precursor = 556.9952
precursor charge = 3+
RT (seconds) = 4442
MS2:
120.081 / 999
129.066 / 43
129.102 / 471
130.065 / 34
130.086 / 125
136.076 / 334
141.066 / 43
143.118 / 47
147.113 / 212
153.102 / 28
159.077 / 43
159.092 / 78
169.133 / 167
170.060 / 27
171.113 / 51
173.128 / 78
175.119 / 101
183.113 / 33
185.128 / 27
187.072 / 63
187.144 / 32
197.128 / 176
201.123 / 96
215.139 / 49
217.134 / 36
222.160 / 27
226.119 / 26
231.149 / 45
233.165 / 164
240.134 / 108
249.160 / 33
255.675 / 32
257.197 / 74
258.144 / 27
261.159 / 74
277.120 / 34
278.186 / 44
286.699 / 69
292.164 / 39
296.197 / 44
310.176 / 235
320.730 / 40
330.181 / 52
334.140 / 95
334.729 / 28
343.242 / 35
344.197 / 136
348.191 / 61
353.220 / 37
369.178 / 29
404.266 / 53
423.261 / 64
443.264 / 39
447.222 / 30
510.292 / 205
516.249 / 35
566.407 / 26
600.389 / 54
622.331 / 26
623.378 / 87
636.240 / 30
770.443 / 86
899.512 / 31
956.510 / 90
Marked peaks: y1 at 147.113, y2 at 310.176, y3 at 423.261, y4 at 510.292, y5 at 623.378, y6 at 770.443, y8 at 956.510, b2 at 257.197, b2(2+) at 129.102, b5 at 600.389, y1-NH3 at 130.086, y2-H2O at 292.164, internal LG-CO at 143.118, internal GE-CO at 159.077, internal PV-CO at 169.133, internal LG at 171.113, internal IS-CO at 173.128, internal IS-H2O at 183.113, internal GE at 187.072, internal PV at 197.128, internal IS at 201.123, internal FL-CO at 233.165, internal FL at 261.159, internal EF at 277.120, internal FIS-H2O at 330.181, internal GEF at 334.140, internal PVF at 344.197, internal FIS at 348.191, internal FLGE at 447.222, Imm-F at 120.081, Imm-Y at 136.076
Proposed sequence: KKPVFLGEFISLYK
Est. probability: 99%
Theoretical neutral mass: 1667.9651 Da
Intensity explained: 77%
Bond coverage: 9 of 13
Observed mass: 1667.964 Da
Order not fixed by the main ion series: P3-F5, G7-E8

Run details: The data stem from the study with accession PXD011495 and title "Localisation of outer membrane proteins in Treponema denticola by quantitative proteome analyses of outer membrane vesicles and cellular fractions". The sample originates from Treponema denticola ATCC 35405. Sample details: strain: ATCC 35405. The enzyme used for digestion was trypsin. Acquired on Q Exactive.